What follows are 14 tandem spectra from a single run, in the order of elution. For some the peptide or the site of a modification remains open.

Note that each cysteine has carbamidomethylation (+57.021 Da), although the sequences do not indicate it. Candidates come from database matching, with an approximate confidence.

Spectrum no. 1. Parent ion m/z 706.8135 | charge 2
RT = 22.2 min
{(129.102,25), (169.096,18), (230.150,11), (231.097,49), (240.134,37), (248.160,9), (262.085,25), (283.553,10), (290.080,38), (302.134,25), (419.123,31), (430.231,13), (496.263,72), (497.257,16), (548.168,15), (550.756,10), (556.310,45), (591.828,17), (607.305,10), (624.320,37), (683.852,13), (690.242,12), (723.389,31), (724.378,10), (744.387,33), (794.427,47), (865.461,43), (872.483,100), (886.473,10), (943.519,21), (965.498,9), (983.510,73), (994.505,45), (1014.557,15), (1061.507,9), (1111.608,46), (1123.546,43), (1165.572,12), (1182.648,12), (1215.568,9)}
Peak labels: 496.263 is y4, 624.320 is y5 +Q, 723.389 is y6 +V, 794.427 is y7 +A, 865.461 is y8 +A, 994.505 is y9 +E, 1123.546 is y10 +E, 290.080 is b2 +CE, 419.123 is b3 +E, 548.168 is b4 +E, 690.242 is b6 +AA, 262.085 is a2
Assignment: CEEEAAVQPHSR
Confidence in the match: 99%
Competing matches: none in contention
Monoisotopic mass: 1411.6150 Da
Cleavages seen: 7 of 11
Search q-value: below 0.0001
Species: Homo sapiens

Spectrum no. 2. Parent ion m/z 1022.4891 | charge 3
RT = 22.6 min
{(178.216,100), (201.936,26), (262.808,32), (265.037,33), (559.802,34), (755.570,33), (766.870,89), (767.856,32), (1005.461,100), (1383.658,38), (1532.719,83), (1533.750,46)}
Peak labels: 1533.750 is y12, 559.802 is b10^2+, 1532.719 is b14, 766.870 is b14^2+, 1383.658 is y23-NH3^2+
Assignment: KPGKGSYWTLDPDSYNMFENGSFLRR
Confidence in the match: 60%
Competing matches: something unlisted 40%

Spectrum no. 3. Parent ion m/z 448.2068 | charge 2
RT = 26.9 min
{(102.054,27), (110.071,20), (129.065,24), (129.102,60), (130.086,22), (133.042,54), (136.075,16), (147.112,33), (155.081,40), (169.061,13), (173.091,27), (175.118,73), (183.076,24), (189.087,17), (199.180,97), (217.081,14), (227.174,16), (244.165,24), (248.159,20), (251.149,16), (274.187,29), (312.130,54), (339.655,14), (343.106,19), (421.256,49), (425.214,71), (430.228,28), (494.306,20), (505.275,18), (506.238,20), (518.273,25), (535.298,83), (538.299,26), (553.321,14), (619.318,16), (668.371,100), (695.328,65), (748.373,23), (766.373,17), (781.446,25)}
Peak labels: 175.118 is y1 +R, 274.187 is y2 +V, 421.256 is y3 +F, 535.298 is y4 +N, 695.328 is y5 +C, 766.373 is y6 +A, 518.273 is y4-NH3, 339.655 is y5-NH3^2+, 183.076 is b2-H2O, 343.106 is b3-H2O, 102.054 is a1, 173.091 is a2, 133.042 is imm. C(cam)
Assignment: EACNFVR
Confidence in the match: 99%
Competing matches: none in contention
Monoisotopic mass: 894.4018 Da
Cleavages seen: 6 of 6
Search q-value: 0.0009
Species: Homo sapiens

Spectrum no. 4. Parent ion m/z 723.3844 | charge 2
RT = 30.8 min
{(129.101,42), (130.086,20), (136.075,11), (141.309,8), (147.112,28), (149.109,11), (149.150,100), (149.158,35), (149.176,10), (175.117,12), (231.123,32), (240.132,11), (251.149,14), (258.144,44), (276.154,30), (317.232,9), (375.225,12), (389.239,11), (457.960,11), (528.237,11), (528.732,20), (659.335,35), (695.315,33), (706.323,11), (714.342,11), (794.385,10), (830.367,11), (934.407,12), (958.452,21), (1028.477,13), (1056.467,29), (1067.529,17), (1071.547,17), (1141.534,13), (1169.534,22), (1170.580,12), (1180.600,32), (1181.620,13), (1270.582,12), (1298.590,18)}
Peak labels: 147.112 is y1 +K, 276.154 is y2 +E, 375.225 is y3 +V, 1067.529 is y9, 1180.600 is y10 +L, 659.335 is y11^2+ +H, 958.452 is b8, 1071.547 is b9 +L, 129.101 is y1-H2O, 130.086 is y1-NH3, 258.144 is y2-H2O, 136.075 is imm. Y
Assignment: KHLEDTAYLVEK
Confidence in the match: 99%
Competing matches: none in contention
Monoisotopic mass: 1444.7562 Da
Cleavages seen: 7 of 11
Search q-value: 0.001
Species: Homo sapiens

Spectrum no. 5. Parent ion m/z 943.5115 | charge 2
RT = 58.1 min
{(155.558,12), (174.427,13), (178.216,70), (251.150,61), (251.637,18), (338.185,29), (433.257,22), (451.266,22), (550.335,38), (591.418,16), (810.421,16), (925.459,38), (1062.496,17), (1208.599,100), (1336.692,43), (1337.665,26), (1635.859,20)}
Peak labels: 810.421 is y6, 1208.599 is y10, 1336.692 is y11 +K, 251.150 is b2 +LH, 338.185 is b3 +S, 451.266 is b4 +L, 550.335 is b5 +V, 433.257 is b4-H2O
Assignment: LHSLVKPSVDYVCQLK
Confidence in the match: 90%
Competing matches: none in contention
Monoisotopic mass: 1885.0132 Da
Cleavages seen: 6 of 15
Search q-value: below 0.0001
Species: Homo sapiens

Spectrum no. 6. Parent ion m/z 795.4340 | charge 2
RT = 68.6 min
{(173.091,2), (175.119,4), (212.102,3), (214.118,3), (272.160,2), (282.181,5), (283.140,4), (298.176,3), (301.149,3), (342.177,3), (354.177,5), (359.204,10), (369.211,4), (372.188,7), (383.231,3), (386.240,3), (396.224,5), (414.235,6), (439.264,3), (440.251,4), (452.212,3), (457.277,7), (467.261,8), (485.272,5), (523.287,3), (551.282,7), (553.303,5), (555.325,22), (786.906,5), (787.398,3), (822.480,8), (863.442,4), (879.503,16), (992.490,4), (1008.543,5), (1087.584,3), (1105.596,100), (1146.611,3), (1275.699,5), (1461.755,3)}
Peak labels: 175.119 is y1 +R, 359.204 is y3 +PS, 555.325 is y5 +PV, 822.480 is y8 +PAV, 879.503 is y9 +G, 440.251 is y9^2+, 1008.543 is y10 +E, 1105.596 is y11 +P, 553.303 is y11^2+, 1275.699 is y13 +GL, 214.118 is b3 +AAA, 372.188 is b5 +TG, 485.272 is b6 +L, 342.177 is y3-NH3, 1087.584 is y11-H2O, 354.177 is b5-H2O, 467.261 is b6-H2O, 457.277 is a6, 173.091 is internal AT, 272.160 is internal TGL, 301.149 is internal AATG, 369.211 is internal TGLP, 452.212 is internal PEGPA, 551.282 is internal PEGPAV
Assignment: AAATGLPEGPAVPVPSR
Confidence in the match: 99%
Competing matches: none in contention
Monoisotopic mass: 1588.8573 Da
Cleavages seen: 10 of 16
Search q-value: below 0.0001
Species: Homo sapiens

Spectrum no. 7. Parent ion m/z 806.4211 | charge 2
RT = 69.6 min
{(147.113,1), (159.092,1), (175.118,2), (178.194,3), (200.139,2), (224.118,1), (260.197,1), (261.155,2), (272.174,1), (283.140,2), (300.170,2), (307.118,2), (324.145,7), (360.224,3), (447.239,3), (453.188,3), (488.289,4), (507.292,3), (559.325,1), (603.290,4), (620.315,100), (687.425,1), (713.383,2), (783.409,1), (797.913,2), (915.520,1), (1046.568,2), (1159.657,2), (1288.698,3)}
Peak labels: 175.118 is y1 +R, 488.289 is y4 +QKG, 559.325 is y5 +A, 713.383 is y13^2+, 603.290 is b5, 797.913 is prec-NH3^2+, 159.092 is imm. W
Assignment: WAFTPLHEAAQKGR
Confidence in the match: 90%
Competing matches: none in contention
Monoisotopic mass: 1610.8318 Da
Cleavages seen: 5 of 13
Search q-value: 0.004

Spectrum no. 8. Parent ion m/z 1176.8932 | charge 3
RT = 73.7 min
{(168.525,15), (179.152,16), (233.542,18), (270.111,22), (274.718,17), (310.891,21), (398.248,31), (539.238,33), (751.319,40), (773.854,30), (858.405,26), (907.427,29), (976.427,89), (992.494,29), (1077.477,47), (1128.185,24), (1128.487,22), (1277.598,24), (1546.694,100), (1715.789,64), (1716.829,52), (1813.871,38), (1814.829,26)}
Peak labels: 539.238 is y4, 751.319 is y6 +PD, 976.427 is y8 +PQ, 1077.477 is y9 +T, 1277.598 is y11 +TV, 1546.694 is y14 +PGD, 773.854 is y14^2+, 1716.829 is y16 +GL, 1813.871 is y17 +P, 907.427 is y17^2+, 398.248 is b3 +LQR, 1715.789 is b16, 858.405 is b16^2+
Assignment: LQRPPPEGPESPETAEPGLPGDTVTPQPDCGFR
Confidence in the match: 90%
Competing matches: none in contention
Monoisotopic mass: 3527.6627 Da
Cleavages seen: 9 of 32
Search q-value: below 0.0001
Species: Homo sapiens

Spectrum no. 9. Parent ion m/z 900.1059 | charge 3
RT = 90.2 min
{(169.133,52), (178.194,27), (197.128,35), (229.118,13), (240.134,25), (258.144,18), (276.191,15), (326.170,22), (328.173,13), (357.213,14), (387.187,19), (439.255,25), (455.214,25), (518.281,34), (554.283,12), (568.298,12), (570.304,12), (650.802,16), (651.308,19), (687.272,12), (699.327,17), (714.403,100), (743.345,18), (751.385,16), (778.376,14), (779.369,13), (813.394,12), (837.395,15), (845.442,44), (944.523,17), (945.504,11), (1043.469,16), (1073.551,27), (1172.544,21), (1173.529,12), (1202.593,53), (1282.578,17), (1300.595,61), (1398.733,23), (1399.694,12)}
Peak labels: 518.281 is y4, 714.403 is y6 +PV, 845.442 is y7 +M, 944.523 is y8 +V, 1073.551 is y9 +E, 1202.593 is y10 +E, 1398.733 is y12 +PV, 258.144 is b2 +EK, 357.213 is b3 +V, 751.385 is b6 +WAH, 1172.544 is b9 +YEE, 1300.595 is b10 +Q, 650.802 is b10^2+, 699.327 is b11^2+ +P, 813.394 is b13^2+ +VE, 387.187 is y3-H2O, 240.134 is b2-H2O, 1282.578 is b10-H2O, 169.133 is internal PV-CO, 197.128 is internal PV, 229.118 is internal VE, 326.170 is internal PVE, 439.255 is internal PVLE, 455.214 is internal PVEE, 554.283 is internal PVEEV, 568.298 is internal PVLEE, 651.308 is b10^2+ isotope
Assignment: EKVWAHYEEQPVEEVMPVLEEK
Confidence in the match: 99%
Competing matches: none in contention
Monoisotopic mass: 2697.2996 Da
Cleavages seen: 12 of 21
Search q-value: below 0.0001
Species: Homo sapiens

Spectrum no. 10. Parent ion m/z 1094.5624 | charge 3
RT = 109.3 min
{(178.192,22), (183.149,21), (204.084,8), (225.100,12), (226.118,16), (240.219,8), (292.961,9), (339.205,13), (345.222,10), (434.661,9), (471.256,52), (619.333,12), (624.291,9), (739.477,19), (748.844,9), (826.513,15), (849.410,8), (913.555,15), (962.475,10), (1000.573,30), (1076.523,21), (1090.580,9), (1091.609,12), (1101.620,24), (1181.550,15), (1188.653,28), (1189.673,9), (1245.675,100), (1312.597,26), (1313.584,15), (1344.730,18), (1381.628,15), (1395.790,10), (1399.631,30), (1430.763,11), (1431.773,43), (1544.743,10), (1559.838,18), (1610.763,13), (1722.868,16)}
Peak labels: 345.222 is y3 +GIR, 739.477 is y7, 826.513 is y8 +S, 913.555 is y9 +S, 1000.573 is y10 +S, 1101.620 is y11 +T, 1188.653 is y12 +S, 1245.675 is y13 +G, 1344.730 is y14 +V, 1431.773 is y15 +S, 1559.838 is y16 +Q, 225.100 is b2 +SH, 1181.550 is b11, 1312.597 is b12 +M, 1399.631 is b13 +S, 748.844 is b14^2+ +P, 1722.868 is b16 +II, 1381.628 is b13-H2O
Assignment: SHPSLSTTNQQMSPIIQSVGSTSSSPALLGIR
Confidence in the match: 99%
Competing matches: none in contention
Monoisotopic mass: 3280.6722 Da
Cleavages seen: 16 of 31
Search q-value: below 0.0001
Species: Homo sapiens

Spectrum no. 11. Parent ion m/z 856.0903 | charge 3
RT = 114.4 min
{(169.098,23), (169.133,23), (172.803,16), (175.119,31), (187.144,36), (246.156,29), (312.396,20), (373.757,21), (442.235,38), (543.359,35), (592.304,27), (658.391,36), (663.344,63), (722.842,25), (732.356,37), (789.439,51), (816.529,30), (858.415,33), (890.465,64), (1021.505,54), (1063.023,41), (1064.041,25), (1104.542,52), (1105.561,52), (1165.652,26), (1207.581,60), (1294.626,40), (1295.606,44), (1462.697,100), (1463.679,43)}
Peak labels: 175.119 is y1 +R, 246.156 is y2 +A, 543.359 is y5 +ALL, 658.391 is y6 +D, 789.439 is y7 +M, 890.465 is y8 +T, 1021.505 is y9 +M, 1207.581 is y11 +GE, 1294.626 is y12 +S, 1462.697 is y14 +PA, 1063.023 is y22^2+, 442.235 is b5, 722.842 is y14-H2O^2+, 169.098 is internal AP
Assignment: SGTPVPPPSAAAAPASGEMTMDALLAR
Confidence in the match: 90%
Competing matches: none in contention
Monoisotopic mass: 2565.2567 Da
Cleavages seen: 11 of 26
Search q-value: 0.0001
Species: Homo sapiens

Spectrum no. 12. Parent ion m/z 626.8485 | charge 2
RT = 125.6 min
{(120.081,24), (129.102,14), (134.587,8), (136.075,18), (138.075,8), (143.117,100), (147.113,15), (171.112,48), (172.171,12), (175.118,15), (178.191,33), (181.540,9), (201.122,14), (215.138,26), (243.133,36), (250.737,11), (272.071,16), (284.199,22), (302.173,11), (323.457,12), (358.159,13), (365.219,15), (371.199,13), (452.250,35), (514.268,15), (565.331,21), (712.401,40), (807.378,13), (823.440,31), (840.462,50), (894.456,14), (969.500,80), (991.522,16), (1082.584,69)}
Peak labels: 147.113 is y1 +K, 365.219 is y3 +FA, 452.250 is y4 +S, 565.331 is y5 +L, 712.401 is y6 +F, 840.462 is y7 +Q, 969.500 is y8 +E, 1082.584 is y9 +L, 171.112 is b2 +AV, 284.199 is b3 +L, 129.102 is y1-H2O, 201.122 is y2-NH3, 823.440 is y7-NH3, 143.117 is a2, 215.138 is internal LE-CO, 243.133 is internal LE, 120.081 is imm. F
Assignment: AVLEQFLSFAK
Confidence in the match: 99%
Competing matches: none in contention
Monoisotopic mass: 1251.6863 Da
Cleavages seen: 8 of 10
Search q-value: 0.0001
Species: Homo sapiens

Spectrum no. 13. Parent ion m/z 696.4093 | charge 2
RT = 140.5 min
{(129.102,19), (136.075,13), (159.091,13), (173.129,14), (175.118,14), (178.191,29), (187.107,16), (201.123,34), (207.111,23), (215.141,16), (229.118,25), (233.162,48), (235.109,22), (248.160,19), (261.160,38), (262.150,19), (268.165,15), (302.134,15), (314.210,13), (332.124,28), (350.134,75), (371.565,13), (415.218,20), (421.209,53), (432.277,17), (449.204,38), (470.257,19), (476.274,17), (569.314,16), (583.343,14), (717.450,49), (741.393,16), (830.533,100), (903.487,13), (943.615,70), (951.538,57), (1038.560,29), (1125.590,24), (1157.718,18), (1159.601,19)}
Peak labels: 248.160 is y2 +TK, 432.277 is y4 +LA, 717.450 is y7 +ATI, 830.533 is y8 +L, 943.615 is y9 +I, 1157.718 is y11 +DV, 235.109 is b2 +FS, 350.134 is b3 +D, 449.204 is b4 +V, 129.102 is y1-H2O, 332.124 is b3-H2O, 207.111 is a2, 421.209 is a4, 215.141 is internal TI, 302.134 is internal SDV, 415.218 is internal SDVI
Assignment: FSDVILATILATK
Confidence in the match: 99%
Competing matches: none in contention
Monoisotopic mass: 1390.8072 Da
Cleavages seen: 7 of 12
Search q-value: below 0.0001
Species: Homo sapiens

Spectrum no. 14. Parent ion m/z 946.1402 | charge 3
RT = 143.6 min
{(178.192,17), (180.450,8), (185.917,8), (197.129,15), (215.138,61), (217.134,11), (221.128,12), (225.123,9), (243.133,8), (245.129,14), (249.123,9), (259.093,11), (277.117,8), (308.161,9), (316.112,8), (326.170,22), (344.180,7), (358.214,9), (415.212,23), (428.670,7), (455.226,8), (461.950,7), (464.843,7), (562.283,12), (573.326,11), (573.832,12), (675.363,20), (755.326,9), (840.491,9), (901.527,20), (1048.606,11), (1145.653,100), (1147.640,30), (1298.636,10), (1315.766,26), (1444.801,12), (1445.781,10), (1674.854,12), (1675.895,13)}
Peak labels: 415.212 is y3 +HMK, 562.283 is y4 +F, 675.363 is y5 +L, 901.527 is y7 +LI, 1048.606 is y8 +F, 1145.653 is y9 +P, 573.326 is y9^2+, 1315.766 is y11 +GL, 1444.801 is y12 +E, 243.133 is b2 +EI, 344.180 is b3 +T, 225.123 is b2-H2O, 326.170 is b3-H2O, 215.138 is a2, 217.134 is internal PF-CO, 221.128 is internal TF-CO, 245.129 is internal PF, 249.123 is internal TF, 259.093 is internal EE, 277.117 is internal FE, 316.112 is internal GEE, 358.214 is internal LPF, 573.832 is y9^2+ isotope
Assignment: EITFENGEELTEEGLPFLILFHMK
Confidence in the match: 90%
Competing matches: none in contention
Monoisotopic mass: 2835.4041 Da
Cleavages seen: 10 of 23
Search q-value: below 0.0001
Species: Homo sapiens

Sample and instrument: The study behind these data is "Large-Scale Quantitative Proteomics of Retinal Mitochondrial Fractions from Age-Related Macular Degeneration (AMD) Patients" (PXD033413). Biological source: Homo sapiens. Sample details: material: retinal pigment epithelium, organelle-enriched fraction; clinical group: no AMD (Minnesota Grading System stage 1). Enzymatic digestion was performed using trypsin. Measurements were performed with Orbitrap Fusion Lumos as the instrument.